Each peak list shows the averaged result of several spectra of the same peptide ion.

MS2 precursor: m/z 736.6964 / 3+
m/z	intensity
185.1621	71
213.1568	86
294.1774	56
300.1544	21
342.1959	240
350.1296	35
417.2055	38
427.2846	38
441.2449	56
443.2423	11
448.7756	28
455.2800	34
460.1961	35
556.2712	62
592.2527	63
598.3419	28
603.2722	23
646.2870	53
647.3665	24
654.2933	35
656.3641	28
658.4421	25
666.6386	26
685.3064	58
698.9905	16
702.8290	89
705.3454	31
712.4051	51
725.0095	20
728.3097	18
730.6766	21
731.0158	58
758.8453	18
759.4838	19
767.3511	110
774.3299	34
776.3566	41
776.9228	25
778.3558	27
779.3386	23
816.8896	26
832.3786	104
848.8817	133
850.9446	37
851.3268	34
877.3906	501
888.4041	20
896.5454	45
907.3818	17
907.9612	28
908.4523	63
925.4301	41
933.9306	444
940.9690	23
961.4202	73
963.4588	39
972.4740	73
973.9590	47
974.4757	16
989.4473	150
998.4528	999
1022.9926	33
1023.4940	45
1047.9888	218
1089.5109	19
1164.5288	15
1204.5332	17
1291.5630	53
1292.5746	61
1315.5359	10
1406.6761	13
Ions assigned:
a2+	185.1621
b2+	213.1568
y2+	294.1774
ELG internal	300.1544
b3+	342.1959
GYE internal	350.1296
a4+	427.2846
y3+	441.2449
b4+	455.2800
SDKE internal	460.1961
y4+	556.2712
y10++	646.2870
y5+	685.3064
y17+++	698.9905
y11++	702.8290
prec-H2O+++	730.6766
prec-NH3+++	731.0158
y12-NH3++	758.8453
y12++	767.3511
y6+	832.3786
y13++	848.8817
y14++	877.3906
y15-NH3++	925.4301
y15++	933.9306
y7+	961.4202
y16-H2O++	989.4473
y16++	998.4528
y17++	1047.9888
y8+	1089.5109
y9+	1204.5332
y10+	1291.5630
y10+ iso1	1292.5746
Candidate sequences:
- LVELGYEISDKEFEDFFK [99%]
Modified residues: none; Chemical formula: C104H150N20O33; Backbone bonds with an ion: 16 of 17; Residues whose order the peaks leave open: F17-K18

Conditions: In terms of species, the sample is from Zea mays. Fragmentation: CID.